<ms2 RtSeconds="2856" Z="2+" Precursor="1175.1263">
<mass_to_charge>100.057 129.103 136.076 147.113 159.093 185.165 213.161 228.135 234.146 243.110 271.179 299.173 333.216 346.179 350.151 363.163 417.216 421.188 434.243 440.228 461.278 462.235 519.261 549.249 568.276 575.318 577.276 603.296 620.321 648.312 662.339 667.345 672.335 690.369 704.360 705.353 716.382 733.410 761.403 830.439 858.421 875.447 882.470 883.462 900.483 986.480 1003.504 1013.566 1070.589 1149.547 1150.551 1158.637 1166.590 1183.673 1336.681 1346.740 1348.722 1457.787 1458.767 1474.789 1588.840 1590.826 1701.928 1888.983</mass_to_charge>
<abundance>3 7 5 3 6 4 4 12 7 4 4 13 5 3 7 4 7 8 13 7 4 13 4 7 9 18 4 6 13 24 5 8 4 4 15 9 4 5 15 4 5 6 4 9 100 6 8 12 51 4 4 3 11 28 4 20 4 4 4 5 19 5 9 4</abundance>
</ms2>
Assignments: [(147.113, "y1"), (234.146, "y2"), (333.216, "y3"), (461.278, "y4"), (575.318, "y5"), (704.360, "y6"), (900.483, "y8"), (1013.566, "y9"), (1070.589, "y10"), (1183.673, "y11"), (1346.740, "y12"), (1474.789, "y13"), (1588.840, "y14"), (1701.928, "y15"), (228.135, "b3"), (299.173, "b4"), (462.235, "b5"), (648.312, "b6"), (761.403, "b7"), (875.447, "b8"), (1003.504, "b9"), (1336.681, "b12"), (1888.983, "b17"), (129.103, "y1-H2O"), (882.470, "y8-H2O"), (883.462, "y8-NH3"), (858.421, "b8-NH3"), (986.480, "b9-NH3"), (1149.547, "b10-NH3"), (271.179, "a4"), (434.243, "a5"), (620.321, "a6"), (733.410, "a7"), (243.110, "int. NQ"), (350.151, "int. YW"), (421.188, "int. AYW"), (519.261, "int. INQY"), (568.276, "int. PVENQ"), (577.276, "int. YWIN"), (667.345, "int. PVENQV"), (136.076, "imm. Y"), (159.093, "imm. W"), (1150.551, "b10-NH3 M+1")]
Proposed peptide: AGVAYWINQYLGLPVENQVSK
How sure: 99%
Mods: none
Elemental formula: C109H165N27O31
Calculated mass: 2348.2165 Da
Bonds covered: 17 of 20
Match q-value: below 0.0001
Source protein: HMGL-like domain protein (DVU_0398, Q72F17)
Location: 389-409
Measured neutral mass: 2348.238 Da
Order not fixed by the main ion series: A1-V3, P14-V15

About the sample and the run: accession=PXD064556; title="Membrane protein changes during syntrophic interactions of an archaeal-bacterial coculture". The study's record names Nitratidesulfovibrio vulgaris str. Hildenborough and Methanococcus maripaludis S2. Conditions of this sample: material: whole cells; medium: CCMA medium, anaerobic, 37 °C; time: stationary phase. The protein sample was treated with trypsin for digestion. These are HCD spectra acquired on Orbitrap Exploris 480.